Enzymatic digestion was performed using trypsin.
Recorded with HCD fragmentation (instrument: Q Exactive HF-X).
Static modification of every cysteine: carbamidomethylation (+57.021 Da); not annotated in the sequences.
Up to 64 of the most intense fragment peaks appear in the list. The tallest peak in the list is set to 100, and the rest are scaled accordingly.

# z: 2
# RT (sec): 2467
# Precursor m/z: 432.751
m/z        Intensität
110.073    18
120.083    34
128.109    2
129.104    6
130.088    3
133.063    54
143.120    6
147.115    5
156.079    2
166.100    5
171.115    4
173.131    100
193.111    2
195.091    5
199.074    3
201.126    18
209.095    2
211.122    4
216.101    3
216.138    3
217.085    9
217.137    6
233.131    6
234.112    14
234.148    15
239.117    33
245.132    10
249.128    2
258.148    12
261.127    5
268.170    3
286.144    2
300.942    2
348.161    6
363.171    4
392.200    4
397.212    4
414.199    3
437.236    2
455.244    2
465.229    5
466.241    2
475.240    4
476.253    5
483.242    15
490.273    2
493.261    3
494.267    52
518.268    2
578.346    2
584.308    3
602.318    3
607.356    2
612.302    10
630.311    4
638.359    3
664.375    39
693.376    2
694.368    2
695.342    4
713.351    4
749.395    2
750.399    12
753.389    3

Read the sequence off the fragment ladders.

Precursor record: m/z 432.751 | charge 2+ | neutral mass 863.487 Da.

y series from the C-terminal end, starting value H2O + H+ (19.018):
y1 147.115: +128.097 = K
y2 234.148: +87.033 = S
y3 397.212: +163.064 = Y
y4 494.267: +97.055 = P
y5 607.356: +113.089 = L/I
y6 664.375: +57.019 = G
Last y ion to whole peptide (MH+): 200.12 = a gap (could be L/I + S, or T + V, in either order)

b ions: N-terminus first, starting mass one proton (1.007):
b2 201.126: +200.119 = a gap (could be L/I + S, or T + V, in either order)
b3 258.148: +57.022 = G

Sequence with mass gaps: (200.119 Da)GLPYSK. Leu and Ile weigh the same, so both are written L.

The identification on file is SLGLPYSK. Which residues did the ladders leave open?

200.119 Da is SL, whose residues add up to 200.116.
Calculated mass 863.475 Da; observed 863.487 Da.

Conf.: 99%
Fragment annotation: 173.131 [a2]; 494.267 [y4]; 664.375 [y6]; 201.126 [b2]; 234.148 [y2]; 258.148 [b3]; 143.120 [internal-LG-CO]; 129.104 [y1-H2O]; 233.131 [internal-PY-CO]; 348.161 [internal-PYS]; 261.127 [internal-PY]; 147.115 [y1]; 476.253 [y4-H2O]; 397.212 [y3]; 171.115 [internal-LG]; 268.170 [internal-GLP]; 130.088 [y1-NH3]; 216.138 [y2-H2O]; 607.356 [y5]